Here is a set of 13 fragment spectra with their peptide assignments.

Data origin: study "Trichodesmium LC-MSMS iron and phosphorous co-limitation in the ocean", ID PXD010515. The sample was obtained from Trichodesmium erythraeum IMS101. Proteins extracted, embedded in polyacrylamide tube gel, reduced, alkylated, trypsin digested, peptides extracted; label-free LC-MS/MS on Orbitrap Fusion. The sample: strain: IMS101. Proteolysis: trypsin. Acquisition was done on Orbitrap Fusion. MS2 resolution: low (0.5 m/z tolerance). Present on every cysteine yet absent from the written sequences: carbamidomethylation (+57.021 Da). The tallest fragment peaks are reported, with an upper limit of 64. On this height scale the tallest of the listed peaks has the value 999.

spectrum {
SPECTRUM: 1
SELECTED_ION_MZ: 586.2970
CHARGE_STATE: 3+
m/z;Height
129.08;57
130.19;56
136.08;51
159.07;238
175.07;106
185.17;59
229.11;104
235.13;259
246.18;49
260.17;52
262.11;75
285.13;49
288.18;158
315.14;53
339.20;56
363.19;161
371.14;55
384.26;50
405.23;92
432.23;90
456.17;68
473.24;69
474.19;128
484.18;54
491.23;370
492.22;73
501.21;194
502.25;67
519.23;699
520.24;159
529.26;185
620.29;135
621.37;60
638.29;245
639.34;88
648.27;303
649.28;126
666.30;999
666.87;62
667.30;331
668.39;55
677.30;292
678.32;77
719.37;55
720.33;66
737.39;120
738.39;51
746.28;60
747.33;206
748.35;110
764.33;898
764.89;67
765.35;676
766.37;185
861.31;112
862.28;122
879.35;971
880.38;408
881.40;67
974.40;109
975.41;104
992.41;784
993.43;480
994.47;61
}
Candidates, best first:
#1 HPAVNFVIDSWQTSR - 99%
Fragment assignments: immonium W (159.07); y1 (175.07); b2 (235.13); y4++ (246.18); b5++ (260.17); y2 (262.11); b3-H2O (288.18); y5++ (339.20); y3 (363.19); b4 (405.23); y4-H2O (473.24); y4-NH3 (474.19); y4 (491.23); y4 isotope (492.22); b5-H2O (501.21); b5 (519.23); b5 isotope (520.24); y10++ (620.29); a6 (638.29); b6-H2O (648.27); b6 (666.30); y5 (677.30); y5 isotope (678.32); y6-H2O (746.28); y6-NH3 or b7-H2O (747.33); y6 (764.33); y7-H2O (861.31); y7 (879.35); y7 isotope (880.38); y8-H2O (974.40); y8 (992.41)

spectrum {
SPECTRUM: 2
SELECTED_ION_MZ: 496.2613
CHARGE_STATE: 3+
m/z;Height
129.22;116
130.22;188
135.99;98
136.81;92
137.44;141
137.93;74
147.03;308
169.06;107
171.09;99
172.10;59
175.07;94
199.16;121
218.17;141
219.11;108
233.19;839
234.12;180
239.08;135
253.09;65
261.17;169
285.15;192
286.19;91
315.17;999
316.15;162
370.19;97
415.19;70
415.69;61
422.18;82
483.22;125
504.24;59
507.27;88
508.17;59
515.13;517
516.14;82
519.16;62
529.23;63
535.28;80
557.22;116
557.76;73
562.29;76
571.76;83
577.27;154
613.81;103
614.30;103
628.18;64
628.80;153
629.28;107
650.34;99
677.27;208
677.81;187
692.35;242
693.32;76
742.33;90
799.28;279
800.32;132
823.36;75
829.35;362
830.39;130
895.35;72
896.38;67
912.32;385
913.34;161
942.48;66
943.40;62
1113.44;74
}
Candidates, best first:
#1 FLLGNIHDFDPAK - 99%
Fragment assignments: y1 (147.03); y2 (218.17); a2 (233.19); b2 (261.17); y3 (315.17); y7++ (415.19); y10++ (557.22); y5 (577.27); y11++ (614.30); y6 (692.35); y6 isotope (693.32); y7 (829.35); y7 isotope (830.39); y8 (942.48); y10 (1113.44)

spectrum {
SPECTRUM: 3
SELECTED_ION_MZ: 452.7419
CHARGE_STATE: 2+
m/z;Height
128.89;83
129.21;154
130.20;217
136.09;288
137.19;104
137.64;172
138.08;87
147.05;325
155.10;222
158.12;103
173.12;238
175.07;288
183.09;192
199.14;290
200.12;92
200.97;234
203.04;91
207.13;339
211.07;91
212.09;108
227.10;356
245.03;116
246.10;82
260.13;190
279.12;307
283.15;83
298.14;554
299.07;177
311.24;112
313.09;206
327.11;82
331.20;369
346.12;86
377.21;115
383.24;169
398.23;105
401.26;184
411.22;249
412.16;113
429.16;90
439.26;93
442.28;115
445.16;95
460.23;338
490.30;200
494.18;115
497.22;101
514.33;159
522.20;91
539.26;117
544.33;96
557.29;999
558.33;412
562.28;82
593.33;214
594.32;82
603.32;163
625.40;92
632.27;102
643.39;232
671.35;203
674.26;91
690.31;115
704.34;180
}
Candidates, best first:
#1 EAFPEALK - 99%
Fragment assignments: y1 (147.05); a2 (173.12); b2-H2O (183.09); b2 (200.97); y2 (260.13); y5++ (279.12); y3 (331.20); b4 (445.16); y4 (460.23); y5-H2O (539.26); y5 (557.29); y5 isotope (558.33); y6 (704.34)

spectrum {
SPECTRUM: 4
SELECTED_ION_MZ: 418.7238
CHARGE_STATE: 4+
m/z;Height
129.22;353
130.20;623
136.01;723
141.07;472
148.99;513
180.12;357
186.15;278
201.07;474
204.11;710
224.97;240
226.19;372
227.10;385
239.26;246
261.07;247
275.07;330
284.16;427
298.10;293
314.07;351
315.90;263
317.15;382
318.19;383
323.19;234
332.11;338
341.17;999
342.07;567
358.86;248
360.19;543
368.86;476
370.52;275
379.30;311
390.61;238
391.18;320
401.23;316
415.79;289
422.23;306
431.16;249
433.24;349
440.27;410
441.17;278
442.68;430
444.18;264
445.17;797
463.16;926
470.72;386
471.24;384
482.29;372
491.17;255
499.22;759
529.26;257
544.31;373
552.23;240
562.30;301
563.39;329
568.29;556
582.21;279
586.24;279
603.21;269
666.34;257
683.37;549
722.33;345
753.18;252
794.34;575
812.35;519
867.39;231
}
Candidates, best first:
#1 TTIM(ox)VIGGAEDKVHGK - 99%
Fragment assignments: y2-H2O (186.15); y2 (204.11); b3-H2O (298.10); y3-H2O (323.19); y3 (341.17); b9++ (431.16); y4 (440.27); y8++ (442.68); b4 (463.16); y9++ (470.72); y10++ (499.22); b5 (562.30); y5 (568.29); b13++ or y6-NH3 (666.34); y6 (683.37); y7 (812.35)

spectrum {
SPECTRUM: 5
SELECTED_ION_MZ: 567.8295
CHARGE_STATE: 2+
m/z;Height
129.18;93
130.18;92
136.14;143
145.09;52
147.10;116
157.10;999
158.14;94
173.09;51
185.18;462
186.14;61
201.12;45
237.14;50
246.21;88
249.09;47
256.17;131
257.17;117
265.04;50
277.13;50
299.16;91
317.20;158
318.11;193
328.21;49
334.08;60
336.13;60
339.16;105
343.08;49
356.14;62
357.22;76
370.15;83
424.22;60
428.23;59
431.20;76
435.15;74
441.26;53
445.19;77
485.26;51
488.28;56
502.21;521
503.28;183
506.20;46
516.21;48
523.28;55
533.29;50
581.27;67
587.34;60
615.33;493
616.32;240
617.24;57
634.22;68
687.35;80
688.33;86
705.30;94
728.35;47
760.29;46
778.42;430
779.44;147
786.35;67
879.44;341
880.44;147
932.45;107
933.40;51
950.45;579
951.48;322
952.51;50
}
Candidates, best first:
#1 AIATYLGQAVK - 99%
Fragment assignments: immonium Y (136.14); y1 (147.10); a2 (157.10); b2 (185.18); y2 (246.21); b3 (256.17); y3-H2O (299.16); y3 (317.20); b4-H2O (339.16); b4 (357.22); y4-NH3 (428.23); y4 (445.19); y5-NH3 (485.26); y5 (502.21); y5 isotope (503.28); y6 (615.33); y6 isotope (616.32); y7 (778.42); y7 isotope (779.44); y8 (879.44); y8 isotope (880.44); y9-H2O (932.45); y9 (950.45); y9 isotope (951.48)

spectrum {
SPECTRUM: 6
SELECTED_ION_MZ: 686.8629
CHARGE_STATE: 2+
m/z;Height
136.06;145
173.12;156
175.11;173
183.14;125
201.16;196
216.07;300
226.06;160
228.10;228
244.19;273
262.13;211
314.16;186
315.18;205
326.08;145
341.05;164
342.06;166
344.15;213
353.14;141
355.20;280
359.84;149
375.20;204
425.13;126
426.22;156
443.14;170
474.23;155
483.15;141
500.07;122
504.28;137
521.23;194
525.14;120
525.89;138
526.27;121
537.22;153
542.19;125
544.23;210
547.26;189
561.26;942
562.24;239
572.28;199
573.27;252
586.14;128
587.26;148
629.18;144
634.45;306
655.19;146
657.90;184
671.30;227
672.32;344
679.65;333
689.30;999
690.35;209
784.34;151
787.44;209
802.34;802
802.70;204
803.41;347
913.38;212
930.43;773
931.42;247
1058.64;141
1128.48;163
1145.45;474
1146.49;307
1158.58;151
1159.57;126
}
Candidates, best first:
#1 LNSQQLQGELSR - 99%
Fragment assignments: y1 (175.11); b2 (228.10); y2 (262.13); b3 (315.18); y3 (375.20); b4-H2O (425.13); b4-NH3 (426.22); b4 (443.14); y4 (504.28); y5-NH3 (544.23); y5 (561.26); y5 isotope (562.24); y10++ (573.27); y6-H2O (671.30); y6-NH3 (672.32); y6 (689.30); y6 isotope (690.35); y7-H2O or a7 (784.34); y7 (802.34); y8 (930.43); y8 isotope (931.42); y9 (1058.64); y10-NH3 (1128.48); y10 (1145.45); y10 isotope (1146.49)

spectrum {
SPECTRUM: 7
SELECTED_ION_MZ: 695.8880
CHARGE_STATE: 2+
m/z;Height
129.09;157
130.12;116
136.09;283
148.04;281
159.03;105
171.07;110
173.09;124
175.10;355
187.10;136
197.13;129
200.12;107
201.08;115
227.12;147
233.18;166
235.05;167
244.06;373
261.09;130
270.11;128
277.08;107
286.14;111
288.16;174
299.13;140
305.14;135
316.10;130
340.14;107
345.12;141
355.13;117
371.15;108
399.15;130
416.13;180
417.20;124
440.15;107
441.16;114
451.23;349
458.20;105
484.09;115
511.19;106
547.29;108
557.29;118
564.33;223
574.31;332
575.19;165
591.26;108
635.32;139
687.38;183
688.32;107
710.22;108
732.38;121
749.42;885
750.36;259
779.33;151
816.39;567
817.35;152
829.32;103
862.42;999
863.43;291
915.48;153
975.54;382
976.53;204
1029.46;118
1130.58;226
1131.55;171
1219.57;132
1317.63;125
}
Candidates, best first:
#1 ATDQLLNAIYIR - 99%
Fragment assignments: immonium Y (136.09); b2 (173.09); y1 (175.10); b3-H2O (270.11); y2 or b3 (288.16); b4-NH3 (399.15); b4 (416.13); y3 (451.23); b5-H2O (511.19); y4-NH3 (547.29); y4 (564.33); y5 (635.32); y6-NH3 (732.38); y6 (749.42); y6 isotope (750.36); y7 (862.42); y7 isotope (863.43); y8 (975.54); y8 isotope (976.53)

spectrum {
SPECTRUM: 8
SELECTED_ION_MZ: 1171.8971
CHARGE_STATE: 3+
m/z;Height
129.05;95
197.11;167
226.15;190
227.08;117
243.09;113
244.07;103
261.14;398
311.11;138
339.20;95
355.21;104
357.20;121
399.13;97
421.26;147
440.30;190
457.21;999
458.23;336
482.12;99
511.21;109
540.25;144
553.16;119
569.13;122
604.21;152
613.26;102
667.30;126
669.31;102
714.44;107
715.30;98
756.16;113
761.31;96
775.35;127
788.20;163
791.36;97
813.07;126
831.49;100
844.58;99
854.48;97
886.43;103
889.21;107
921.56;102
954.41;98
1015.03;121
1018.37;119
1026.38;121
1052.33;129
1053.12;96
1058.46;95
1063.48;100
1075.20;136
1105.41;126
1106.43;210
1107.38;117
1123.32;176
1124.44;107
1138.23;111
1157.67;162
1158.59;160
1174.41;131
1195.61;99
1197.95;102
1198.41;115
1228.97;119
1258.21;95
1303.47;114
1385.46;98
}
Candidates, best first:
#1 KLDSTNEDDSPM(ox)VTEEDIAHIVASWTGVPVNK - 90%
Fragment assignments: y1-H2O (129.05); y2-H2O (243.09); y2 (261.14); b3-H2O (339.20); b3 (357.20); y4 (457.21); y4 isotope (458.23); b10++ (553.16); y6 (613.26); y7 (714.44); b14++ (775.35); b9 or b18++ (1018.37); y10 (1058.46); b10 (1105.41); y11 (1157.67)

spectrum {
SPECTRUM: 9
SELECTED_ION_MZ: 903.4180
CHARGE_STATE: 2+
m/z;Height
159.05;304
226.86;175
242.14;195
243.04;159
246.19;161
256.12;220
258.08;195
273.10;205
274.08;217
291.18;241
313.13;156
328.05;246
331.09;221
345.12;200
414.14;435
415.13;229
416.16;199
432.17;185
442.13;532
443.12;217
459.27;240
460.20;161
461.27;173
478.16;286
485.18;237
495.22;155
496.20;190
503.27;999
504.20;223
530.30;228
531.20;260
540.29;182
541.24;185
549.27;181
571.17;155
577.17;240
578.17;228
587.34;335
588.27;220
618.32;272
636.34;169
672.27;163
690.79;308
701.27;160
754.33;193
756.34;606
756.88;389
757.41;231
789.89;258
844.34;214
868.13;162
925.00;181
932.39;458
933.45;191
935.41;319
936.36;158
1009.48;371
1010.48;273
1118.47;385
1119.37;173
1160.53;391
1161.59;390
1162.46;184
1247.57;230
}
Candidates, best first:
#1 EGSWVEWGNACAALQK - 99%
Fragment assignments: a3 (246.19); b3-H2O (256.12); y2-NH3 (258.08); b3 (274.08); a4 (432.17); b4-H2O (442.13); b4-H2O isotope (443.12); y4 (459.27); y5 (530.30); a5 (531.20); b5-H2O (541.24); y6-H2O (672.27); y9 (932.39); y9 isotope (933.45); y10 (1118.47); y10 isotope (1119.37); y11 (1247.57)

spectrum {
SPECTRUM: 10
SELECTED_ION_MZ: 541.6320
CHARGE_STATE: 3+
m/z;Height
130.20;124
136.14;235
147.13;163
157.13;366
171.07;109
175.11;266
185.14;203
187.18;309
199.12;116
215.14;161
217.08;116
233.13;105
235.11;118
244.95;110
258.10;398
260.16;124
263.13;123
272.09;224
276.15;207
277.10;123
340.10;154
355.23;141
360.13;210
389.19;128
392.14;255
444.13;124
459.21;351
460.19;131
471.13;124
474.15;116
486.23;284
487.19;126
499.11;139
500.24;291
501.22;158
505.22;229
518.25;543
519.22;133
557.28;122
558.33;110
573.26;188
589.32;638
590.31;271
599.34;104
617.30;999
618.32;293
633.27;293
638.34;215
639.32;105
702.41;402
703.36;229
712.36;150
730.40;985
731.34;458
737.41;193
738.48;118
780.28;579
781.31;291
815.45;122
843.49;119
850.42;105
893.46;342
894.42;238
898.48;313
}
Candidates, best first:
#1 RPYTVILFDEIEK - 99%
Fragment assignments: immonium Y (136.14); y1 (147.13); y2-H2O (258.10); y2 (276.15); y3 (389.19); b4-H2O or y4-H2O (500.24); y4 or b4 (518.25); a5 (589.32); b5-H2O (599.34); b5 (617.30); b5 isotope (618.32); y5 (633.27); b6-H2O (712.36); b6 (730.40); b6 isotope (731.34); y6 (780.28); y6 isotope (781.31); b7 (843.49); y7 (893.46); y7 isotope (894.42)

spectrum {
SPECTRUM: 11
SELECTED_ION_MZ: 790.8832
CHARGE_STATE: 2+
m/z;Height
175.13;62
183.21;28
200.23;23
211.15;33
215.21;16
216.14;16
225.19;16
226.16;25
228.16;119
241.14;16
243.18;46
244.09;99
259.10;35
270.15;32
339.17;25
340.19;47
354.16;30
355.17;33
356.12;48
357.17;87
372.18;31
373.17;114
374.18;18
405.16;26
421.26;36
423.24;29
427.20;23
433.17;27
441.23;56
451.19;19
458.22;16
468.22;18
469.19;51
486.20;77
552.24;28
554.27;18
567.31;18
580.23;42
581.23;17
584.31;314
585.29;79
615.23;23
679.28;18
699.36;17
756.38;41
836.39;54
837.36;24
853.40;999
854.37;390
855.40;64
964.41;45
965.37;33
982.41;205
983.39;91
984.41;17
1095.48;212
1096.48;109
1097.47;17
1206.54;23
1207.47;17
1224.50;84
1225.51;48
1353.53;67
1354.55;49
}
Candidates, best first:
#1 INEELEPGDYFVR - 99%
Fragment assignments: y1 (175.13); a2 (200.23); b2-NH3 (211.15); b2 (228.16); b3-H2O (339.17); b3-NH3 (340.19); b3 (357.17); y3 (421.26); y7++ (427.20); b4-H2O (468.22); b4-NH3 (469.19); b4 (486.20); y4 (584.31); y4 isotope (585.29); y5 (699.36); y6 (756.38); y7-NH3 (836.39); y7-NH3 isotope (837.36); y7 (853.40); y7 isotope (854.37); y8-H2O (964.41); y8 (982.41); y8 isotope (983.39); y9 (1095.48); y9 isotope (1096.48); y10-H2O (1206.54); y10 (1224.50); y10 isotope (1225.51); y11 (1353.53); y11 isotope (1354.55)

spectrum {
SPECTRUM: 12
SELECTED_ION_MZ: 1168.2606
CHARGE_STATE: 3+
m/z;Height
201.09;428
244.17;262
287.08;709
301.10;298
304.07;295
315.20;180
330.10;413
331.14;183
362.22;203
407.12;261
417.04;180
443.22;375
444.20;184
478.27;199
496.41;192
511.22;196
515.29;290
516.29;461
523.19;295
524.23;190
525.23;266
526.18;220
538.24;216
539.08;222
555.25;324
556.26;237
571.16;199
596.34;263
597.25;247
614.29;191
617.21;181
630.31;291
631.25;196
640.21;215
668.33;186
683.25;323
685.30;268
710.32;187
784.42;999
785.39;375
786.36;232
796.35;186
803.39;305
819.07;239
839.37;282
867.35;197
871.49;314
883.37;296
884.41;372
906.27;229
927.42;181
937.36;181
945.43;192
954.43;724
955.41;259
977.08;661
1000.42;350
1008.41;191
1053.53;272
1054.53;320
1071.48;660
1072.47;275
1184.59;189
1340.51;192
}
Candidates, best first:
#1 SLELLGNPTDIQIGELDGNGNLDAVAVTSAYNTK - 90%
Fragment assignments: b2 (201.09); b3 (330.10); y3 (362.22); b4 (443.22); y4 (525.23); b5-H2O (538.24); y5 (596.34); y6 (683.25); b7-NH3 (710.32); y7 (784.42); y7 isotope (785.39); y8 (883.37); y9 (954.43); y9 isotope (955.41); y10 (1053.53); y26++ (1340.51)

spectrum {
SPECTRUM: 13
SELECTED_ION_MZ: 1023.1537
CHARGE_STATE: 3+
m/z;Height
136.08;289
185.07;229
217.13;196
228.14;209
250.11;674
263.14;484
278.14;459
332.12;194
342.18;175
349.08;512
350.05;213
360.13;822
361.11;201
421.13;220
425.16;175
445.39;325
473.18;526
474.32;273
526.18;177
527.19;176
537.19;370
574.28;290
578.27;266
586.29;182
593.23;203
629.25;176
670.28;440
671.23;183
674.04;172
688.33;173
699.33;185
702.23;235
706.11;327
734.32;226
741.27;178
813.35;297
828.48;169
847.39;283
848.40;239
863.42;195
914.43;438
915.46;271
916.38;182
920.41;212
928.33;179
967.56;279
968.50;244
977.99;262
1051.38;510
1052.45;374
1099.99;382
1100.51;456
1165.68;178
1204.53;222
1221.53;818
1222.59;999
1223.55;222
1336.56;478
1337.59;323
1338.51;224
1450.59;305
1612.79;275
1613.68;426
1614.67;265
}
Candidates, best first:
#1 NYAQEYTPFDLIYLDGLHTFEQSFR - 99%
Fragment assignments: immonium Y (136.08); a2 (250.11); b2 (278.14); b3-NH3 (332.12); b3 (349.08); y8++ (526.18); y4 (537.19); a6 (741.27); y6 (813.35); y14++ (863.42); y7 (914.43); y7 isotope (915.46); y15++ (920.41); y8 (1051.38); y8 isotope (1052.45); y18++ (1099.99); y10-NH3 (1204.53); y10 (1221.53); y11 (1336.56); y11 isotope (1337.59); y13 (1612.79)